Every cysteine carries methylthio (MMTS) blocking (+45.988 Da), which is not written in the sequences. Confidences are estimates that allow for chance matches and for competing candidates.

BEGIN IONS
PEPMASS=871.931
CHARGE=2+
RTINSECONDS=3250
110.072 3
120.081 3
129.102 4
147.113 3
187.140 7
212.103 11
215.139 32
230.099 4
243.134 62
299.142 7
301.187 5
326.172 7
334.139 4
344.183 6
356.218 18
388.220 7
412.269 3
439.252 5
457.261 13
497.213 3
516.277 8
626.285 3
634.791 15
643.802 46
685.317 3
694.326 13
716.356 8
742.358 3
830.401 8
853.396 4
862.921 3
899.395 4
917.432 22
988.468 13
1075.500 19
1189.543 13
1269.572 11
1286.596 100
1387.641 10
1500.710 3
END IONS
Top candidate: IELTPNSASNAEQSGPK
Probability: 0.99
Also possible: -
Modified residues: none | Bond coverage: 13 of 16 | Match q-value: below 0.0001 | Protein match: N-myc downstream regulated 1 (NDRG1, A0A8V0YC02) | Organism: Gallus gallus | Observed mass: 1741.847 Da
Marked peaks: 129.10 y1-H2O, 147.11 y1, 212.10 int. PN, 215.14 a2, 243.13 b2, 301.19 y3, 326.17 int. ELT-H2O, 344.18 int. ELT, 356.22 b3, 388.22 y4, 439.25 b4-H2O, 457.26 b4, 516.28 y5, 634.79 y13-H2O^2, 643.80 y13^2, 685.32 y14-H2O^2, 694.33 y14^2, 716.36 y7, 742.36 y15-NH3^2, 830.40 y8, 862.92 p-H2O^2, 917.43 y9, 988.47 y10, 1075.50 y11, 1189.54 y12, 1269.57 y13-NH3, 1286.60 y13, 1387.64 y14

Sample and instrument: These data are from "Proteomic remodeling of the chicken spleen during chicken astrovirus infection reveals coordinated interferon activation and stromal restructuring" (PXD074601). Species: Gallus gallus. Cleaved with trypsin. What were the spectra measured on? Q Exactive.